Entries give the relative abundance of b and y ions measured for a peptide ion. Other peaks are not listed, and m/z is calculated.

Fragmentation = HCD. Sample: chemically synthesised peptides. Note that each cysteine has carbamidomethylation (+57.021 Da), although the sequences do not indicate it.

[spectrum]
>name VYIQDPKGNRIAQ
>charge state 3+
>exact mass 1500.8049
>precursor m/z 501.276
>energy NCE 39
mass;intensity;ion
147.076;28.0;y1
218.114;8.0;y2
263.139;25.0;b2
331.198;1.0;y3
393.733;18.0;y7++
442.259;72.0;y8++
487.299;4.0;y4
499.773;3.0;y9++
563.802;5.0;y10++
601.342;6.0;y5
620.344;8.0;y11++
658.363;75.0;y6
701.875;5.0;y12++
786.458;26.0;y7
883.511;100.0;y8
998.538;15.0;y9
1126.596;6.0;y10

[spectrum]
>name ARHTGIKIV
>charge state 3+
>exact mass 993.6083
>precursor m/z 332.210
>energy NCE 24
mass;intensity;ion
118.086;69.0;y1
183.106;27.0;b3++
228.146;19.0;b2
231.170;12.0;y2
233.630;14.0;b4++
262.140;14.0;b5++
315.713;12.0;y6++
318.682;4.0;b6++
359.265;15.0;y3
365.204;51.0;b3
382.730;75.0;b7++
439.272;90.0;b8++
472.349;6.0;y4
523.274;19.0;b5
529.371;16.0;y5
630.419;4.0;y6
636.358;100.0;b6
764.453;22.0;b7

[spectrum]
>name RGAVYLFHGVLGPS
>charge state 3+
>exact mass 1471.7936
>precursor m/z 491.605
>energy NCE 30
mass;intensity;ion
203.103;22.0;y2
260.124;6.0;y3
384.235;2.0;b4
472.759;18.0;b8++
501.269;100.0;b9++
547.299;3.0;b5
550.804;41.0;b10++
607.346;14.0;b11++
635.856;33.0;b12++
660.383;4.0;b6
807.451;11.0;b7

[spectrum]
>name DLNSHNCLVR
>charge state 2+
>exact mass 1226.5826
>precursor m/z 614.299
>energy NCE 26
mass;intensity;ion
175.119;29.0;y1
229.118;21.0;b2
274.187;9.0;y2
343.161;11.0;b3
399.706;24.0;y6++
430.193;5.0;b4
443.222;29.0;y7++
500.243;100.0;y8++
547.302;15.0;y4
556.785;50.0;y9++
567.252;14.0;b5
661.345;52.0;y5
681.295;9.0;b6
798.404;35.0;y6
841.326;3.0;b7
885.436;37.0;y7
954.410;10.0;b8
999.479;31.0;y8
1053.478;18.0;b9

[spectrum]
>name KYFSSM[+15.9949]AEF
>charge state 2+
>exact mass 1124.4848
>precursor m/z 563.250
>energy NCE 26
mass;intensity;ion
166.086;96.0;y1
292.166;5.0;b2
295.129;7.0;y2
366.166;3.0;y3
380.670;13.0;b6++
416.189;15.0;b7++
439.234;18.0;b3
480.710;14.0;b8++
513.201;2.0;y4
526.266;8.0;b4
600.233;3.0;y5
613.298;8.0;b5
687.265;4.0;y6
760.333;41.0;b6
831.371;76.0;b7
834.334;2.0;y7
960.413;100.0;b8

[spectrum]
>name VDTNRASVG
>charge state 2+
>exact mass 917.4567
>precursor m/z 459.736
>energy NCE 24
mass;intensity;ion
175.108;28.0;y2
215.103;52.0;b2
329.169;6.0;b6++
352.688;14.0;y7++
372.685;18.0;b7++
422.220;30.0;b8++
586.294;14.0;b5
603.321;9.0;y6
657.331;13.0;b6
704.369;100.0;y7
744.363;90.0;b7
819.396;68.0;y8

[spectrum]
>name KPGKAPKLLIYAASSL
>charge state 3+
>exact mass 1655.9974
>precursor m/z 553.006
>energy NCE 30
mass;intensity;ion
132.102;79.0;y1
219.134;100.0;y2
226.155;14.0;b2
283.176;4.0;b3
306.166;11.0;y3
354.232;2.0;b7++
410.774;6.0;b8++
411.271;8.0;b4
467.316;13.0;b9++
482.309;8.0;b5
523.858;24.0;b10++
579.361;3.0;b6
605.390;30.0;b11++
640.908;71.0;b12++
676.427;89.0;b13++
719.943;58.0;b14++
763.459;37.0;b15++
820.540;3.0;b8
933.624;4.0;b9
1046.708;7.0;b10
1209.772;3.0;b11

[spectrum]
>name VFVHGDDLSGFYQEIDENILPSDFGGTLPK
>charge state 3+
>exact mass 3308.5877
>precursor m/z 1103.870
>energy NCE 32
mass;intensity;ion
147.113;4.0;y1
244.166;22.0;y2
247.144;3.0;b2
357.250;3.0;y3
458.297;2.0;y4
483.271;5.0;b4
509.764;11.0;y10++
514.246;1.0;b10++
515.319;4.0;y5
566.306;5.0;y11++
572.340;7.0;y6
587.780;4.0;b11++
655.320;5.0;b6
669.312;3.0;b12++
719.409;12.0;y7
733.341;5.0;b13++
770.347;8.0;b7
797.862;14.0;b14++
834.436;5.0;y8
854.404;3.0;b15++
883.431;10.0;b8
911.918;2.0;b16++
921.468;7.0;y9
970.463;7.0;b9
976.439;1.0;b17++
1018.520;100.0;y10
1027.484;9.0;b10
1033.461;1.0;b18++
1090.003;7.0;b19++
1131.604;42.0;y11
1146.545;7.0;b20++
1174.553;28.0;b11
1238.587;2.0;b22++
1244.688;7.0;y12
1337.616;14.0;b12
1358.731;5.0;y13
1465.675;8.0;b13
1487.774;2.0;y14
1594.717;11.0;b14
1602.801;5.0;y15
1707.801;3.0;b15

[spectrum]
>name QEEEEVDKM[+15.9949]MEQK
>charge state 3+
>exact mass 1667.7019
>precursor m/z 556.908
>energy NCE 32
mass;intensity;ion
147.113;89.4;y1
258.108;21.3;b2
268.131;2.1;y4++
275.171;66.0;y2
341.649;4.3;y5++
404.214;19.2;y3
405.696;55.3;y6++
463.210;80.9;y7++
512.744;85.1;y8++
535.254;53.2;y4
577.265;89.4;y9++
641.786;68.1;y10++
645.236;6.4;b5
682.290;55.3;y5
706.308;100.0;y11++
744.305;8.5;b6
761.805;17.0;b12++
770.829;19.2;y12++
810.385;25.5;y6
925.412;40.4;y7
1024.480;10.6;y8
1153.523;4.3;y9

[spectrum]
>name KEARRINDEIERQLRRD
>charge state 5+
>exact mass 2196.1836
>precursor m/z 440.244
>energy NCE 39
mass;intensity;ion
134.045;15.0;y1
258.145;3.8;b2
280.169;6.2;y4++
281.835;38.7;y6+++
290.146;15.0;y2
321.196;7.5;b5++
324.849;5.0;y7+++
329.182;2.5;b3
344.198;12.5;y5++
362.544;60.0;y8+++
377.738;8.8;b6++
405.558;100.0;y9+++
422.249;8.8;y6++
434.759;11.2;b7++
443.901;21.3;y10+++
452.241;3.8;b11+++
481.915;11.2;y11+++
486.770;3.8;y7++
492.273;50.0;b8++
504.274;6.2;b12+++
519.609;11.2;y12+++
543.312;12.5;y8++
556.794;20.0;b9++
607.834;11.2;y9++
613.336;7.5;b10++
665.347;15.0;y10++